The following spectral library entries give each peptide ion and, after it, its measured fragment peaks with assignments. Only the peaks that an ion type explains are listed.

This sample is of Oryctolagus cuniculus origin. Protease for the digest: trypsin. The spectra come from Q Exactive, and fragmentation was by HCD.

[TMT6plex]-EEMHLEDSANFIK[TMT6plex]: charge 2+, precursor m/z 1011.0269
110.072 30 H immonium
230.170 100 intact tag
251.150 9 internal-HL
269.107 9 internal-MH
331.218 20 a1
359.213 28 b1
376.275 70 y1
460.259 17 a2
488.255 71 b2
489.359 27 y2
557.258 6 b7++
591.301 22 a3
619.295 55 b3
636.428 15 y3
693.311 6 b10++
728.360 21 a4
750.469 15 y4
756.355 56 b4
869.440 24 b5
908.541 28 y6
998.479 19 b6
1002.512 6 prec-NH3++
1023.568 11 y7
1113.509 27 b7
1152.605 15 y8
1200.536 7 b8
1265.686 12 y9
1385.609 11 b10
1532.683 14 b11
Probability correct: 99%